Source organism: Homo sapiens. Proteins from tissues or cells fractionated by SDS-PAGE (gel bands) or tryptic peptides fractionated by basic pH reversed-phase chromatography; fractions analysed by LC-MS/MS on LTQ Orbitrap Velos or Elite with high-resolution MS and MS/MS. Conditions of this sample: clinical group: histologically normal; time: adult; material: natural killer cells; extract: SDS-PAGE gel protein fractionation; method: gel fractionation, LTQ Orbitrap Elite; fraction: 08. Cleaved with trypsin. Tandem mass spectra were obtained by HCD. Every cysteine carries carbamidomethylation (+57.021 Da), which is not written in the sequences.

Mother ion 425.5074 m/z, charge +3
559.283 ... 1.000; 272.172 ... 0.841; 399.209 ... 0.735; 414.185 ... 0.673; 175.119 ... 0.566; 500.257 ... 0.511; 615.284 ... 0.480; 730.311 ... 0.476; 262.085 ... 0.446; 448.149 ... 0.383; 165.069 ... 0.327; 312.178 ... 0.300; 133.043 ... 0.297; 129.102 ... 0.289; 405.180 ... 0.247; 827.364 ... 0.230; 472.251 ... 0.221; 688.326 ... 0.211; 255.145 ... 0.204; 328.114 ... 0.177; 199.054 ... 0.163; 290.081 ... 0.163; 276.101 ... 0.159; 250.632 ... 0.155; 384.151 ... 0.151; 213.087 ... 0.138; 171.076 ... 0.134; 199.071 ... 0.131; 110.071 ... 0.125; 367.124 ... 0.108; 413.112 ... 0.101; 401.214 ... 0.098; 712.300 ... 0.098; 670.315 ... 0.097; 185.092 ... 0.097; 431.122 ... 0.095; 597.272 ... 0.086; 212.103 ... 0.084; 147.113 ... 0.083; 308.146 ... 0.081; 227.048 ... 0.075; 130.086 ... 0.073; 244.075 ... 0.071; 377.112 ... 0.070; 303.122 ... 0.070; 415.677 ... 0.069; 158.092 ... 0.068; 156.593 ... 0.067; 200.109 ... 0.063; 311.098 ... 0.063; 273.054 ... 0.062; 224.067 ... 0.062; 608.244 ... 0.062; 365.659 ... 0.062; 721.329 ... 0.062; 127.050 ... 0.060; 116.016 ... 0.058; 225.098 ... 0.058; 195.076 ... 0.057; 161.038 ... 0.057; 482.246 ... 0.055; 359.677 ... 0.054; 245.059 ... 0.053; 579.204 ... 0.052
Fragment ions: 110.071 is immonium H; 156.593 is y2++; 158.092 is y1-NH3; 175.119 is y1; 185.092 is int DP-CO; 200.109 is y3++; 212.103 is b2-CH4SO; 213.087 is int DP; 225.098 is int SH; 250.632 is y4++; 276.101 is b2; 308.146 is y5++; 312.178 is y2; 328.114 is int DPD; 365.659 is y6++; 384.151 is b4-CH4SO; 399.209 is y3; 405.180 is y7-H2O++; 414.185 is y7++; 431.122 is b4-NH3; 448.149 is b4; 482.246 is y4-H2O; 500.257 is y4; 597.272 is y5-H2O; 615.284 is y5; 712.300 is y6-H2O; 730.311 is y6; 827.364 is y7
Peptide matches:
1. M(ox)QGDPDDTSHR (firm)
Modified residues: oxidation on M1 | Chemical formula: C48H75N17O22S | Calculated monoisotopic mass: 1273.4993 Da | Explained intensity: 52% | Cleavages seen: 8 of 10 | Source protein: E3 ubiquitin-protein ligase ZNF598 (ZNF598, Q86UK7) | Protein positions: 174-184 | Measured neutral mass: 1273.500 Da